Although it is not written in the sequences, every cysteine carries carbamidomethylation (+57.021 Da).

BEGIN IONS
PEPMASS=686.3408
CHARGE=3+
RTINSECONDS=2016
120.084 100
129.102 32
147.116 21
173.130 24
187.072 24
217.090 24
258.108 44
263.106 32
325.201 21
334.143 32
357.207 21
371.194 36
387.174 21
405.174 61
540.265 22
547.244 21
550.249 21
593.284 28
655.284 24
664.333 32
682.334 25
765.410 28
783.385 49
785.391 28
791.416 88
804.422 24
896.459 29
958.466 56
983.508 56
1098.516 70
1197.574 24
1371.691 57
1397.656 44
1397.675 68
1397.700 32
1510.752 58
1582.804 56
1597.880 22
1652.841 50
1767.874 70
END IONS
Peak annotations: 120.084 = Imm-F, 791.416 = y14²⁺, 1767.874 = y16, 1098.516 = y9, 1397.675 = y12, 405.174 = b4, 1510.752 = y13, 983.508 = y8, 1652.841 = y15, 783.385 = y6, 258.108 = int DAA, 129.102 = y1-H2O, 896.459 = y7, 187.072 = int DA, 655.284 = y5, 540.265 = y4, 547.244 = b6, 387.174 = b4-H2O
Putative peptide: AAFDAAIAEVDSIKDETYK [very high]
Mods: none
Observed mass: 2056.001 Da
Residues the ladder does not order: A1-F3, A8-V10, E16-K19

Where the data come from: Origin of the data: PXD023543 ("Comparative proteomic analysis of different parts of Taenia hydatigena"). Taxonomy: Taenia hydatigena. The proteins were cleaved with trypsin. Measurements were performed with TripleTOF 5600 as the instrument.